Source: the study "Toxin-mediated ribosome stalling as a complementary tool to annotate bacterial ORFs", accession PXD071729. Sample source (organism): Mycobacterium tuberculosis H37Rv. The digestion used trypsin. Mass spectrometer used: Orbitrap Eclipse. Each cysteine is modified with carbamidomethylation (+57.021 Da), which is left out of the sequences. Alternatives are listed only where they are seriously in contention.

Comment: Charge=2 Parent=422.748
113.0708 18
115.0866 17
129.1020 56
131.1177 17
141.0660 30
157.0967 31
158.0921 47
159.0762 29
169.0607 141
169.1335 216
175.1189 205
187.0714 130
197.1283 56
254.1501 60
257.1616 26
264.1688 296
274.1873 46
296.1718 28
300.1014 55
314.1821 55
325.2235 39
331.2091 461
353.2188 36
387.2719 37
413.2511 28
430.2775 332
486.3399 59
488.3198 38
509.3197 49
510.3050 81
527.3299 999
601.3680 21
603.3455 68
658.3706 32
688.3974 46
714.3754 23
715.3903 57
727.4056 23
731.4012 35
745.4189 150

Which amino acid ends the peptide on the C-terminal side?
Arginine, i.e. R.

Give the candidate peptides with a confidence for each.
VGSDVLVR (firm)

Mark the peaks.
175.1189 → y1
745.4189 → y7
486.3399 → y4
129.1020 → a2
158.0921 → y1-NH3
688.3974 → y6
274.1873 → y2
387.2719 → y3
157.0967 → b2
257.1616 → y2-NH3
727.4056 → y7-H2O
601.3680 → y5
Probable second peptide in the scan: EGMPVGVR [z=2] - b2 187.0714, y3 331.2091, y4 430.2775, y5 527.3299, y6 658.3706, y7 715.3903